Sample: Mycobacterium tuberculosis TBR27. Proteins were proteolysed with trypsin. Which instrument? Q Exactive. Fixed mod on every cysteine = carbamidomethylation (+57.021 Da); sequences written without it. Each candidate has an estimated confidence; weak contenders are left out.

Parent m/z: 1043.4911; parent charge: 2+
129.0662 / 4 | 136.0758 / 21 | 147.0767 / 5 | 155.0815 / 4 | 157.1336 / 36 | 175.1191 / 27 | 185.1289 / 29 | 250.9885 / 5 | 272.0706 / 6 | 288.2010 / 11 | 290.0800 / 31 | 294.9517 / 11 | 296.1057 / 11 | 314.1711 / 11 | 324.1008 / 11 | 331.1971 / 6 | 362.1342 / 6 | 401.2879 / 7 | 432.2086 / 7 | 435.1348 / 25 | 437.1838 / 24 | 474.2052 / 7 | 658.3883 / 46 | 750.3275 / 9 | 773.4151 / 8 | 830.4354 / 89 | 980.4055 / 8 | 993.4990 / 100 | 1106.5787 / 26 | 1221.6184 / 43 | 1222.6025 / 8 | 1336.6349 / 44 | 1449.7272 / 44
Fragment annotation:
175.1191  y1 +R
288.2010  y2 +L
401.2879  y3 +I
658.3883  y5 +QE
773.4151  y6 +D
830.4354  y7 +G
993.4990  y8 +Y
1106.5787  y9 +I
1221.6184  y10 +D
1336.6349  y11 +D
1449.7272  y12 +L
185.1289  b2 +AL
314.1711  b3 +E
474.2052  b4 +C
980.4055  b8
157.1336  a2
272.0706  int. EC-H2O
290.0800  int. EC
296.1057  int. CY-CO
324.1008  int. CY
437.1838  int. CYL
136.0758  imm. Y
1222.6025  y10 isotope
Best candidate: ALECYLDDIYGDQEILR
Conf.: firm, 99%
Modified residues: only the fixed ones
Molecular formula: C91H140N22O32S
Calculated monoisotopic mass: 2084.9725 Da
Mass error: -2.3 ppm
Explained intensity: 89%
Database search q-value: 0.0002
Protein: Uncharacterized protein Rv2411c (Rv2411c, P9WLA9)
Residues: 121-137
Organism: Mycobacterium tuberculosis
Measured neutral mass: 2084.968 Da
Order taken from the database: A1-L2, Q13-E14